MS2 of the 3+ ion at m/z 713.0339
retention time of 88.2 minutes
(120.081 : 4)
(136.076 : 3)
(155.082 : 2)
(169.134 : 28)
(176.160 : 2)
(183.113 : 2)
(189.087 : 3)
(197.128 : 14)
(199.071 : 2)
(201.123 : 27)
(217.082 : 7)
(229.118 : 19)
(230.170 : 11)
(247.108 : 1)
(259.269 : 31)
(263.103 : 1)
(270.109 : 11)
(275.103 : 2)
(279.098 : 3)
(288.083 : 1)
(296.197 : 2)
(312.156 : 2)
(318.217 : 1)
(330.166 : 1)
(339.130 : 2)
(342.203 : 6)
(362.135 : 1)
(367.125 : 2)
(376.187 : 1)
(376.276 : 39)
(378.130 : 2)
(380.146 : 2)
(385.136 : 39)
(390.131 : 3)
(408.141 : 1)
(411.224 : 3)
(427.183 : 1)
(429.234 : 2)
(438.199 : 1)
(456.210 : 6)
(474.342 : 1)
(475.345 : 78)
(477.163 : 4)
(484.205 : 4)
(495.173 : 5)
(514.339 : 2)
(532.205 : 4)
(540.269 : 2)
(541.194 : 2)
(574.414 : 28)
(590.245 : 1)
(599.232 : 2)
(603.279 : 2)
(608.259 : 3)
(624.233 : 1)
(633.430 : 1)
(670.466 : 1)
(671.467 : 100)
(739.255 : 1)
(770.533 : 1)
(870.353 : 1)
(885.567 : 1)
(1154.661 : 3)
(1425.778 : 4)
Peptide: DLLSEYDFPGDDVPVVK(tmt) (99%)
Modifications: a TMT 6/10/11-plex tag on K17
Formula: C95[13C]4H150N19[15N]O32
Theoretical neutral mass: 2136.0830 Da
Precursor error: -1.4 ppm
Bonds covered: 10 of 16
Protein: Elongation factor Tu (tuf, P33166)
Taxon: Bacillus subtilis
Observed mass: 2136.080 Da
Order taken from the database: D1-L2, E5-F8, P9-D11
Fragment ions: 120.081: imm(F); 136.076: imm(Y); 155.082: internal PG; 169.134: internal VP-CO; 189.087: internal SE-CO; 197.128: internal VP; 199.071: internal SE-H2O; 201.123: a2+; 217.082: internal SE; 229.118: b2+; 230.170: tag ion; 263.103: internal DF; 270.109: internal PGD; 279.098: internal YD; 288.083: internal GDD; 296.197: internal VPV; 312.156: internal DVP; 330.166: internal LSE; 342.203: b3+; 362.135: internal SEY-H2O; 376.276: y1+; 380.146: internal SEY; 385.136: internal PGDD; 390.131: internal EYD-H2O; 408.141: internal EYD; 411.224: b4-H2O+; 427.183: internal DDVP; 429.234: b4+; 475.345: y2+; 484.205: internal PGDDV; 495.173: internal SEYD; 540.269: b5-H2O+; 574.414: y3+; 671.467: y4+; 770.533: y5+; 885.567: y6+; 1154.661: y9+

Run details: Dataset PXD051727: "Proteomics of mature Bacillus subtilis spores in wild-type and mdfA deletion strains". Source organism: Bacillus subtilis PY79. Sample details: strain: PY79; material: mature spores; extract: high pH reversed-phase peptide fraction; fraction: 1. The protease here was trypsin. Which instrument? Orbitrap Fusion.